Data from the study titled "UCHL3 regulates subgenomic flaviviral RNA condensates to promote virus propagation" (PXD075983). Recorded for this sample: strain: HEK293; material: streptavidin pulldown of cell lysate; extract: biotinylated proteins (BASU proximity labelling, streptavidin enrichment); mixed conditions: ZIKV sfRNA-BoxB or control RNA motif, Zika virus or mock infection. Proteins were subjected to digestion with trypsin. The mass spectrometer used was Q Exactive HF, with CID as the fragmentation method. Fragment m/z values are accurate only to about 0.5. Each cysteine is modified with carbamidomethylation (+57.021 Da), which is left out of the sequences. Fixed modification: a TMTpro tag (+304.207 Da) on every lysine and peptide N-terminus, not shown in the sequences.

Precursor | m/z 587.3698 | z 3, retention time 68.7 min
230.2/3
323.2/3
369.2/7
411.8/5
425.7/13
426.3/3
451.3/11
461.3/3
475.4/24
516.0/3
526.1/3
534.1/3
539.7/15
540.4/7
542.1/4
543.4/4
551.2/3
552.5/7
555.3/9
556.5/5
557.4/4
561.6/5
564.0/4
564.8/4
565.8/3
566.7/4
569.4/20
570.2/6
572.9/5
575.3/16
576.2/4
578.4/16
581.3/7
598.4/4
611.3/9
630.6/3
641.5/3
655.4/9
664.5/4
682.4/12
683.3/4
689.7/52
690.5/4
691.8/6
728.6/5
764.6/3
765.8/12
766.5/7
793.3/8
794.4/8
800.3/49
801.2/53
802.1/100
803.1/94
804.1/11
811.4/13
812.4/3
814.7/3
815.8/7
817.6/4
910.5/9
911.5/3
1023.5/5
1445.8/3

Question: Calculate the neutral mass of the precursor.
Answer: By the relation M = (m/z − 1.00728) × 3, M is 1759.088 Da.

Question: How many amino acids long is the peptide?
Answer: Length: 7 residues.

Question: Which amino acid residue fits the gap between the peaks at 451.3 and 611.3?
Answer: Measured gap 160.0 versus residue mass 160.0: a match to cysteine (C) with carbamidomethylation.

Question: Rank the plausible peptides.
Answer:
* KIVEACK - confident, 99%

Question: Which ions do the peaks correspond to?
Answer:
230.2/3 [unknown]
323.2/3 [unknown]
369.2/7 [unknown]
411.8/5 [unknown]
425.7/13 [b2^2+]
426.3/3 [unknown]
451.3/11 [y1]
461.3/3 [unknown]
475.4/24 [b3^2+]
516.0/3 [unknown]
526.1/3 [unknown]
534.1/3 [unknown]
539.7/15 [b4^2+]
540.4/7 [unknown]
542.1/4 [unknown]
543.4/4 [unknown]
551.2/3 [unknown]
552.5/7 [unknown]
555.3/9 [unknown]
556.5/5 [unknown]
557.4/4 [unknown]
561.6/5 [unknown]
564.0/4 [unknown]
564.8/4 [unknown]
565.8/3 [unknown]
566.7/4 [unknown]
569.4/20 [unknown]
570.2/6 [unknown]
572.9/5 [unknown]
575.3/16 [b5^2+]
576.2/4 [unknown]
578.4/16 [unknown]
581.3/7 [unknown]
598.4/4 [unknown]
611.3/9 [y2]
630.6/3 [unknown]
641.5/3 [unknown]
655.4/9 [b6^2+]
664.5/4 [unknown]
682.4/12 [y3]
683.3/4 [y3 iso1]
689.7/52 [unknown]
690.5/4 [unknown]
691.8/6 [unknown]
728.6/5 [unknown]
764.6/3 [unknown]
765.8/12 [unknown]
766.5/7 [unknown]
793.3/8 [unknown]
794.4/8 [unknown]
800.3/49 [unknown]
801.2/53 [unknown]
802.1/100 [unknown]
803.1/94 [unknown]
804.1/11 [unknown]
811.4/13 [y4]
812.4/3 [y4 iso1]
814.7/3 [unknown]
815.8/7 [unknown]
817.6/4 [unknown]
910.5/9 [y5]
911.5/3 [y5 iso1]
1023.5/5 [y6]
1445.8/3 [unknown]

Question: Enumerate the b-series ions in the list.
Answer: b2, b3, b4, b5 and b6.